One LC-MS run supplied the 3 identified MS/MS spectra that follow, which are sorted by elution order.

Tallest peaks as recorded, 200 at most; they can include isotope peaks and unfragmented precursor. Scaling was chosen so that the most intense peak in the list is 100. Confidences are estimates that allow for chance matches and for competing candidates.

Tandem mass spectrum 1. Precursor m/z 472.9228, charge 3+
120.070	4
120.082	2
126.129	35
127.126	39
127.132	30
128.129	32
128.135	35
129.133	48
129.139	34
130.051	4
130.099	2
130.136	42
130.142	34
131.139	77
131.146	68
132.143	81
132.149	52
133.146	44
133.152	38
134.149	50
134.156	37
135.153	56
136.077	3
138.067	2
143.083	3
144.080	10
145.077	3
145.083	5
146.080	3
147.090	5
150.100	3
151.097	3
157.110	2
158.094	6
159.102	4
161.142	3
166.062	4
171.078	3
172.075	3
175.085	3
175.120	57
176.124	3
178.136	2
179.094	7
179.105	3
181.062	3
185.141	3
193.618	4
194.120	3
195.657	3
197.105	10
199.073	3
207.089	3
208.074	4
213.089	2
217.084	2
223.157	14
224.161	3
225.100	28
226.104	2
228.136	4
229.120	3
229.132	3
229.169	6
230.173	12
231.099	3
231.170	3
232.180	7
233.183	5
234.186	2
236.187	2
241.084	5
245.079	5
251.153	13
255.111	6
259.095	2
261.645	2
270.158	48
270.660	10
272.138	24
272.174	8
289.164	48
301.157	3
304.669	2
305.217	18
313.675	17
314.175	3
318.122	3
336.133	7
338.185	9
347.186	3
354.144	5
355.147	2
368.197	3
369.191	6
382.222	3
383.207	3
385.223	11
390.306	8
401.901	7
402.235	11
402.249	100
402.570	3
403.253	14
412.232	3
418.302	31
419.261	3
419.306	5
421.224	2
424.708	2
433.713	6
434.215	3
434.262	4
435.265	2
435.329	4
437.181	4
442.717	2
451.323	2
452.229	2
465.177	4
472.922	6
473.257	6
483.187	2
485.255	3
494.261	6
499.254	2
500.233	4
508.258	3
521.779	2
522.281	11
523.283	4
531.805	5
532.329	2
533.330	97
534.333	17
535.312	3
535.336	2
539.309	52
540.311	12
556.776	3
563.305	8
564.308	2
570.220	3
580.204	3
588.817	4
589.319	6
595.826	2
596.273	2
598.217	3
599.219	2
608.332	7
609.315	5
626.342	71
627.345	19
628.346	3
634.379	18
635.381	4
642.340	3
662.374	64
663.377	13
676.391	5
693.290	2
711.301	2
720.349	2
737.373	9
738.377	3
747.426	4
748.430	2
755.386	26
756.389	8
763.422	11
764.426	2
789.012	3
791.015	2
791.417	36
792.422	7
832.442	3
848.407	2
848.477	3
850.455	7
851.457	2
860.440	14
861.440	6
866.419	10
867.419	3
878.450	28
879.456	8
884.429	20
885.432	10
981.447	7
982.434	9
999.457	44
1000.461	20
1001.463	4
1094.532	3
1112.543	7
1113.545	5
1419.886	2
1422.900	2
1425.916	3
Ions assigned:
y1 175.12
y2 289.16
y3 402.25
y4 539.31
y4++ 270.16
y5 626.34
y5++ 313.68
y6 755.39
y7 884.43
y7++ 442.72
y8 999.46
y8++ 500.23
b1 418.30
b2 533.33
b3 662.37
b4 791.42
b5 878.45
b6++ 508.26
y1-H2O 157.11
y1-NH3 158.09
y2-NH3 272.14
y3-NH3 385.22
y4-NH3 522.28
y4-NH3++ 261.65
y5-H2O 608.33
y5-NH3 609.32
y5-H2O++ 304.67
y6-H2O 737.37
y6-H2O++ 369.19
y7-H2O 866.42
y7-H2O++ 433.71
y8-H2O 981.45
y8-NH3 982.43
b5-H2O 860.44
b6-H2O++ 499.25
a1 390.31
a3 634.38
a4 763.42
a5 850.46
precursor+++ 472.92
internal SH-CO 197.11
internal ES-H2O 199.07
internal SH-H2O 207.09
internal ES 217.08
internal HI-CO 223.16
internal SH 225.10
internal IN 228.14
internal EE-CO 231.10
internal EE-H2O 241.08
internal DE 245.08
internal HI 251.15
internal EE 259.10
internal ESH-H2O 336.13
internal SHI 338.19
internal ESH 354.14
internal SHIN 452.23
internal EESH 483.19
cleaved tag 305.22
tag reporter 126.13
tag reporter 127.13
tag reporter 127.13
tag reporter 128.13
tag reporter 128.14
tag reporter 129.13
tag reporter 129.14
tag reporter 130.14
tag reporter 130.14
tag reporter 131.14
tag reporter 131.15
tag reporter 132.14
tag reporter 132.15
tag reporter 133.15
tag reporter 133.15
tag reporter 134.15
tag reporter 134.16
tag reporter 135.15
y1 iso1 176.12
internal HI-CO iso1 224.16
internal SH iso1 226.10
y4++ iso1 270.66
y5++ iso1 314.18
internal ESH iso1 355.15
y3 iso1 403.25
b1 iso1 419.31
y7-H2O++ iso1 434.22
precursor+++ iso1 473.26
y4-NH3 iso1 523.28
b2 iso1 534.33
b2 iso2 535.34
y4 iso1 540.31
y5 iso1 627.35
y5 iso2 628.35
a3 iso1 635.38
b3 iso1 663.38
y6-H2O iso1 738.38
y6 iso1 756.39
a4 iso1 764.43
b4 iso1 792.42
a5 iso1 851.46
b5-H2O iso1 861.44
y7-H2O iso1 867.42
b5 iso1 879.46
y7 iso1 885.43
y8 iso1 1000.46
y8 iso2 1001.46
ID: [TMTpro]-LDEESHINR
P(correct): 99%

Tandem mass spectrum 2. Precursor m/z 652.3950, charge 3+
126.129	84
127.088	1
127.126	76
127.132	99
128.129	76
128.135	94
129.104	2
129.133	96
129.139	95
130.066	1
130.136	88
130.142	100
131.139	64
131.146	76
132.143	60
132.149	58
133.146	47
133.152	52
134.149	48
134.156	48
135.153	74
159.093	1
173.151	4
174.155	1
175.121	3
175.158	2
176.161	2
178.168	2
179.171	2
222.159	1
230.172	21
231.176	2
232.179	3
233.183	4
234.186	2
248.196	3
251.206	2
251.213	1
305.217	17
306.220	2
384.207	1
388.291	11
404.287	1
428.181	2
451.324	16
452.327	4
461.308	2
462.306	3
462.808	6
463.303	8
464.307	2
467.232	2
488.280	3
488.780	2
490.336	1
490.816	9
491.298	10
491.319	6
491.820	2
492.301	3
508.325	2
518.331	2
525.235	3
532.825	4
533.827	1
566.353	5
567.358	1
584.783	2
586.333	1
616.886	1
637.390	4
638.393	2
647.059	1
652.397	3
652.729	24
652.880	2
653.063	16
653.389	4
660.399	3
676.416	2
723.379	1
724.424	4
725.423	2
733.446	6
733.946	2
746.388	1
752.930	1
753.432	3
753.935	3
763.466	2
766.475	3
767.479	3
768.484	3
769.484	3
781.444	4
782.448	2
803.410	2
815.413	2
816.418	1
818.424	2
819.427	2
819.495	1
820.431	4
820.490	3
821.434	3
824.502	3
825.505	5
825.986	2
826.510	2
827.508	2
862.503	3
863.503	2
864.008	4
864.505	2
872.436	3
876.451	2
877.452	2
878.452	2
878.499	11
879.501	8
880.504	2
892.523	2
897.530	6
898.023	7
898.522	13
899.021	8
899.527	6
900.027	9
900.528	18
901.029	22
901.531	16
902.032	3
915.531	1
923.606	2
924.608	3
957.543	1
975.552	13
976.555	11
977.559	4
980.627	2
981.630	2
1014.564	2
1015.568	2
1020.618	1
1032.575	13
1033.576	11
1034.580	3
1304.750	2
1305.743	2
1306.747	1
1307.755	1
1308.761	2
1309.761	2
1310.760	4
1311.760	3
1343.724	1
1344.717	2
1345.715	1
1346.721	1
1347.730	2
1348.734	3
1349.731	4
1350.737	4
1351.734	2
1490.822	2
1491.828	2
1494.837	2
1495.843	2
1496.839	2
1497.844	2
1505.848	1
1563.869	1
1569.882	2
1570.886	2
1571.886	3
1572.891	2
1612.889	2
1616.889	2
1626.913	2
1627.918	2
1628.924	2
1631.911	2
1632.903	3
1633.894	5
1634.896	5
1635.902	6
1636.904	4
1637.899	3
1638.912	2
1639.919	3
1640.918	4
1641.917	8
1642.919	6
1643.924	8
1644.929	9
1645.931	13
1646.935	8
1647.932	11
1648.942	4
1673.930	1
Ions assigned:
y1 451.32
y2 566.35
y3 637.39
y4 724.42
y5 781.44
y6 878.50
y7 975.55
y7++ 488.28
y8 1032.58
b1 491.30
b2 923.61
b2++ 462.31
b3 980.63
b3++ 490.82
b9++ 752.93
y7-H2O 957.54
y8-H2O 1014.56
a1 463.30
precursor+++ 652.40
internal PGSAD 428.18
internal PPGSAD 525.24
imm(W) 159.09
cleaved tag 305.22
tag reporter 126.13
tag reporter 127.13
tag reporter 127.13
tag reporter 128.13
tag reporter 128.14
tag reporter 129.13
tag reporter 129.14
tag reporter 130.14
tag reporter 130.14
tag reporter 131.14
tag reporter 131.15
tag reporter 132.14
tag reporter 132.15
tag reporter 133.15
tag reporter 133.15
tag reporter 134.15
tag reporter 134.16
tag reporter 135.15
cleaved tag iso1 306.22
y1 iso1 452.33
a1 iso1 464.31
y7++ iso1 488.78
b3++ iso1 491.32
b3++ iso2 491.82
b1 iso1 492.30
y2 iso1 567.36
y3 iso1 638.39
y4 iso1 725.42
y5 iso1 782.45
y6 iso1 879.50
y6 iso2 880.50
y7 iso1 976.56
y7 iso2 977.56
b3 iso1 981.63
y8-H2O iso1 1015.57
y8 iso1 1033.58
y8 iso2 1034.58
ID: [TMTpro]-WK[TMTpro]GPPGSADK[TMTpro]
P(correct): 99%

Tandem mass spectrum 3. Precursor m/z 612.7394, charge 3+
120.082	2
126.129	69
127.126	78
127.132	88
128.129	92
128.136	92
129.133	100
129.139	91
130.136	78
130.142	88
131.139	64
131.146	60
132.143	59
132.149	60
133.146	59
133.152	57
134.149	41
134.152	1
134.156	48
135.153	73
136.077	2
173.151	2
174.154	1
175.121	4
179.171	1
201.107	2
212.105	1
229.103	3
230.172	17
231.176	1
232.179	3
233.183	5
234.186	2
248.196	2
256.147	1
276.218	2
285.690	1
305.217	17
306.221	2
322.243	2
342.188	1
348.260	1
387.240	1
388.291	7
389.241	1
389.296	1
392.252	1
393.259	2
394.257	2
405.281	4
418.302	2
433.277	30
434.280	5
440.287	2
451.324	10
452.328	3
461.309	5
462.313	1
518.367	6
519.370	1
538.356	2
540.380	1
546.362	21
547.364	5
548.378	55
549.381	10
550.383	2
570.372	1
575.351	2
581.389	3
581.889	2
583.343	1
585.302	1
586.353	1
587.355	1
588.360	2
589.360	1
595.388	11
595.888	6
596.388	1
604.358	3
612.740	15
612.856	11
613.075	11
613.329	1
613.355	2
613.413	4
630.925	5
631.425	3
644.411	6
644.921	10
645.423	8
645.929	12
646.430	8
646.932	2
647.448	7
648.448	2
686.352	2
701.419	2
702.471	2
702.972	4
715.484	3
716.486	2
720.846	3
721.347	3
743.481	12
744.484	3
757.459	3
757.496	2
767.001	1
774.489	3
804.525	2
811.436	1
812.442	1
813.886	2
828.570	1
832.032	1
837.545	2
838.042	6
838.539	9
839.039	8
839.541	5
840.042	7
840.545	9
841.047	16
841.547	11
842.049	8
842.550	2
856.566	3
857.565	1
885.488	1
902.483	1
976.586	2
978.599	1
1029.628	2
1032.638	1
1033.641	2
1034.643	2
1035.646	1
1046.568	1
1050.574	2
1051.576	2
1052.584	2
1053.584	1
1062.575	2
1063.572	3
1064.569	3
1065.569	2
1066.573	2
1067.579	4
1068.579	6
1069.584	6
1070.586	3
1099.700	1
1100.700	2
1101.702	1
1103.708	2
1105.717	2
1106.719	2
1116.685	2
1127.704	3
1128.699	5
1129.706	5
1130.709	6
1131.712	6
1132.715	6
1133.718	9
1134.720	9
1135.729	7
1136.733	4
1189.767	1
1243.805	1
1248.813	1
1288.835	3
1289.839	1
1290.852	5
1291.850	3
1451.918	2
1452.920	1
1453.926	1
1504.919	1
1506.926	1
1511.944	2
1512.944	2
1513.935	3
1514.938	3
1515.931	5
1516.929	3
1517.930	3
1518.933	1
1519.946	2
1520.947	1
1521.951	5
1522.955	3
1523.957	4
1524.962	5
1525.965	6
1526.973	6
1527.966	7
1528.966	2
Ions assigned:
y1 451.32
y2 548.38
y3 647.45
y4++ 540.38
y6 1290.85
y6++ 645.93
y7++ 702.47
b1 433.28
b2 546.36
b4 757.46
b5 1189.77
b5++ 595.39
b6 1288.84
b6++ 644.92
a1 405.28
a2 518.37
precursor+++ 612.74
internal PNK[TMTpro] 644.41
internal NK[TMTpro]V 646.43
internal PNK[TMTpro]V 743.48
internal LPNK[TMTpro] 757.50
cleaved tag 305.22
tag reporter 126.13
tag reporter 127.13
tag reporter 127.13
tag reporter 128.13
tag reporter 128.14
tag reporter 129.13
tag reporter 129.14
tag reporter 130.14
tag reporter 130.14
tag reporter 131.14
tag reporter 131.15
tag reporter 132.14
tag reporter 132.15
tag reporter 133.15
tag reporter 133.15
tag reporter 134.15
tag reporter 134.15
tag reporter 134.16
tag reporter 135.15
cleaved tag iso1 306.22
b1 iso1 434.28
y1 iso1 452.33
a2 iso1 519.37
b2 iso1 547.36
y2 iso1 549.38
y2 iso2 550.38
b5++ iso1 595.89
b5++ iso2 596.39
precursor+++ iso1 613.08
precursor+++ iso2 613.41
b6++ iso1 645.42
y3 iso1 648.45
y7++ iso1 702.97
internal PNK[TMTpro]V iso1 744.48
b6 iso1 1289.84
y6 iso1 1291.85
ID: [TMTpro]-QLPNK[TMTpro]VPK[TMTpro]
P(correct): 99%

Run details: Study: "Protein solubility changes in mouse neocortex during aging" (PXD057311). Species: Mus musculus. Neocortex tissue fractions run on short gels, in-gel trypsin digestion, TMT 18-plex labelling, pooling, basic pH reverse phase fractionation, nano C18 LC-MS/MS (90 min gradient) in data-dependent HCD mode on an Orbitrap. Digested with trypsin. Setup: Orbitrap Exploris 480, HCD.